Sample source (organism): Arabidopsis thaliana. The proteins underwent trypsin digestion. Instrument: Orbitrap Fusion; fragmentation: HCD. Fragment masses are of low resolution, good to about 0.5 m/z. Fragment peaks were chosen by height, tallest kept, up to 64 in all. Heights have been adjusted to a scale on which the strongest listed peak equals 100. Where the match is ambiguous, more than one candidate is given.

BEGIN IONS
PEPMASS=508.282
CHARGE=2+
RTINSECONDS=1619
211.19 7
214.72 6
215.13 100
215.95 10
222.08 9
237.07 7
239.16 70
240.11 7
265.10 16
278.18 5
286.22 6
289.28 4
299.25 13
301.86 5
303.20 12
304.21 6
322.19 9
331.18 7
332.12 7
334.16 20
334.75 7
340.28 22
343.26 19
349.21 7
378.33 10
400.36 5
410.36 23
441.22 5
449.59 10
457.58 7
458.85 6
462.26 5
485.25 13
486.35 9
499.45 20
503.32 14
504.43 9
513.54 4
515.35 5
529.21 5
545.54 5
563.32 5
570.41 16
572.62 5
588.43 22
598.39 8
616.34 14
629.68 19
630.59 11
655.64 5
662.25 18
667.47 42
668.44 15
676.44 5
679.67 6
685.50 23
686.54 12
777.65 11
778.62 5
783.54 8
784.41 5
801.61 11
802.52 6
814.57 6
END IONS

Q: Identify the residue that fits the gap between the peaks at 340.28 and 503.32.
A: The distance between the peaks is 163.04, which fits the residue mass of tyrosine (Y), 163.06.

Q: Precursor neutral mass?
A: Subtract 1.00728 from the m/z and multiply the result by 2: 1014.549 Da.

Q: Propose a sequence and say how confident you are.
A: THTYIGKPV (high)

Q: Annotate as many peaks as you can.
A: 211.19 -> a2 | 215.13 -> y2 | 239.16 -> b2 | 322.19 -> b3-H2O | 340.28 -> b3 | 343.26 -> y3 | 400.36 -> y4 | 485.25 -> b4-H2O | 499.45 -> prec-H2O++ | 503.32 -> b4 | 513.54 -> y5 | 598.39 -> b5-H2O | 616.34 -> b5 | 676.44 -> y6 | 777.65 -> y7 | 778.62 -> y7 M+1 | 783.54 -> b7-H2O | 801.61 -> b7 | 802.52 -> b7 M+1

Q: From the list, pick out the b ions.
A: b2, b3, b4, b5 and b7.

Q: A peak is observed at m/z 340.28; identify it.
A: For m/z 340.28, the assignment is b3: the first 3 residues (THT), charge 1+.

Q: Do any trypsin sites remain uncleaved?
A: Zero missed sites.

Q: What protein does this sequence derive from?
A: Large ribosomal subunit protein bL21c (RPL21, P51412), residues 145 to 153 (shared; other genes: 3).